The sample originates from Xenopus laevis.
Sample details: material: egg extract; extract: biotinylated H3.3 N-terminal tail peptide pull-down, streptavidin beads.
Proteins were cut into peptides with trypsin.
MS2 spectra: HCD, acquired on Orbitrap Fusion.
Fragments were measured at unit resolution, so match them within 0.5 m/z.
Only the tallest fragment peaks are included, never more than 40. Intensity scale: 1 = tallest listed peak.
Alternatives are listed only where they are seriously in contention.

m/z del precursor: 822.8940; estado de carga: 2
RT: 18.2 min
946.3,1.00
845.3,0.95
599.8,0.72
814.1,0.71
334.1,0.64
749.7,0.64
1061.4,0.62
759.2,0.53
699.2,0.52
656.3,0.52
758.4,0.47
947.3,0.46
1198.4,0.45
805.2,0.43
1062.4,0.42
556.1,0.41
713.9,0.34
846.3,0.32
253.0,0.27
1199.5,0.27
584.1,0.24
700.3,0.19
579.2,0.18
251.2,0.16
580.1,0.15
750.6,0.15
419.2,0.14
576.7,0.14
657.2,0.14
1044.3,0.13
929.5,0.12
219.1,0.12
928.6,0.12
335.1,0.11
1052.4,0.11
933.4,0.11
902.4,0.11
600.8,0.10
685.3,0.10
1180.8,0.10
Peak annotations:
- y7, 845.3
- y8, 946.3
- y9, 1061.4
- y10, 1198.4
- y10^2+, 599.8
- y11^2+, 656.3
- y12^2+, 713.9
- b2, 219.1
- b3, 334.1
- b5, 584.1
- b6, 699.2
- b12^2+, 685.3
- y9-NH3, 1044.3
- a4, 419.2
- a5 or b10^2+, 556.1
- y13^2+ or b13^2+, 749.7
- precursor-H2O^2+, 814.1
- b6 M+1, 700.3
- y7 M+1, 846.3
- y8 M+1, 947.3
- y9 M+1, 1062.4
- y10 M+1, 1199.5
Potential peptides:
* FADLHDTPGRMQEK	99%
PTMs: none
Formula: C70H109N21O23S
Calculated monoisotopic mass: 1643.7726 Da
Intensity explained: 74%
Cleavages seen: 7 of 13
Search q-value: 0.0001
Precursor neutral mass: 1643.773 Da
Residues whose order the peaks leave open: F1-A2, P8-Q12, E13-K14